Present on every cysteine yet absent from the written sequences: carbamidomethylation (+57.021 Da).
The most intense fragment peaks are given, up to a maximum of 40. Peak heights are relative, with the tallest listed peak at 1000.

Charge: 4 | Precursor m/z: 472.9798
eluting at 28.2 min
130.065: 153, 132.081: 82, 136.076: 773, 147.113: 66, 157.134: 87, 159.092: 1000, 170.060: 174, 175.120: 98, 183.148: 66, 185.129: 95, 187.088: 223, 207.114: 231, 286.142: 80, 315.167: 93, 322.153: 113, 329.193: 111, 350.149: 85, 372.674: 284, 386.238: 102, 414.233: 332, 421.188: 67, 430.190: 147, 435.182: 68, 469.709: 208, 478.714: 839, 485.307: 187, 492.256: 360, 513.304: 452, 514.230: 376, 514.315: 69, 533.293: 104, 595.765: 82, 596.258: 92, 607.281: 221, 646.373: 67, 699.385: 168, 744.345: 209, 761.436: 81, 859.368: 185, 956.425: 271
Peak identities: 175.120 y1 +R, 329.193 y3 +GP, 492.256 y4 +Y, 607.281 y5 +D, 744.345 y6 +H, 372.674 y6^2, 859.368 y7 +D, 430.190 y7^2, 956.425 y8 +P, 478.714 y8^2, 514.230 y9^2 +A, 595.765 y10^2 +Y, 315.167 b3 +KGE, 414.233 b4 +V, 513.304 b5 +V, 699.385 b6 +W, 421.188 y7-H2O^2, 469.709 y8-H2O^2, 386.238 a4, 485.307 a5, 286.142 internal GEV, 322.153 internal WY-CO, 350.149 internal WY, 136.076 imm(Y), 159.092 imm(W)
Match: KGEVVWYAPDHDYGPR (0.99)
Modifications: none
Share of listed intensity explained: 81%
Order not shown by the fragments: K1-E3, G14-P15

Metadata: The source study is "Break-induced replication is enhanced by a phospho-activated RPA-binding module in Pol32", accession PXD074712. The study covers Escherichia coli and Saccharomyces cerevisiae. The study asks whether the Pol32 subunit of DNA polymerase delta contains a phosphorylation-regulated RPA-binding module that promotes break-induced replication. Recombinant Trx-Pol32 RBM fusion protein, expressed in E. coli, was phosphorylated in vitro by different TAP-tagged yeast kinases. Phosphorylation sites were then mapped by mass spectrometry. Recorded for this sample: material: recombinant Trx-Pol32 RBM (aa 248-264) fusion protein expressed in E. coli; treatment: in vitro kinase reaction with TAP-tagged Cka2. The peptides come from proteins digested with trypsin. Acquisition details: instrument Orbitrap Exploris 480, fragmentation HCD.